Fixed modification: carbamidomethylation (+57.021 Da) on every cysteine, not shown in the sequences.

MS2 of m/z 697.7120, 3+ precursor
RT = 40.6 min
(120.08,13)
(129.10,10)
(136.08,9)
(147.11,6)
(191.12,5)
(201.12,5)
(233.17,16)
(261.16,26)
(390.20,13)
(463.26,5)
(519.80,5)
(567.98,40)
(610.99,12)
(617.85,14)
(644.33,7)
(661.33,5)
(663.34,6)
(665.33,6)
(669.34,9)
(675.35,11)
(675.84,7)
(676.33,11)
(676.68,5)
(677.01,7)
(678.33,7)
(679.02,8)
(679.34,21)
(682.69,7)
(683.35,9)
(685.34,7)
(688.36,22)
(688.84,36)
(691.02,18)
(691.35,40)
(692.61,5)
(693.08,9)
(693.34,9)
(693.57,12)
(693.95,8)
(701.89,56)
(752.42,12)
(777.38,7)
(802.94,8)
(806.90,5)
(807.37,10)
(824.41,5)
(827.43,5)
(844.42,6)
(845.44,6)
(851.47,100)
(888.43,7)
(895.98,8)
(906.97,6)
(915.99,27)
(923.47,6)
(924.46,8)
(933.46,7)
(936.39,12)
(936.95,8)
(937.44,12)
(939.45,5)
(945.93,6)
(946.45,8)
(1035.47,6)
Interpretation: LFEPTTPAPPLRPPDSLSR
How sure: good, 90%
Other possibilities: n/a
PTMs: none
Chemical formula: C95H151N25O28
Precursor mass error: -0.9 ppm
Explained intensity: 42%
Observed mass: 2090.114 Da
Order not fixed by the main ion series: L1-F2, P7-A8, P9-R19
Interpreted peaks: 120.08 = immonium F, 233.17 = a2, 261.16 = b2, 390.20 = b3, 567.98 = y16+++, 610.99 = y17+++, 617.85 = y11++, 701.89 = y13++, 752.42 = y14++, 802.94 = y15++, 851.47 = y16++, 906.97 = b17-NH3++, 915.99 = y17++

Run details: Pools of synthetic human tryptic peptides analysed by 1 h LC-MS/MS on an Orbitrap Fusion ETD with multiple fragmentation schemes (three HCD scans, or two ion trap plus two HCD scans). Experimental condition: run type: standard. Fragmentation used: HCD. Source: synthetic peptides.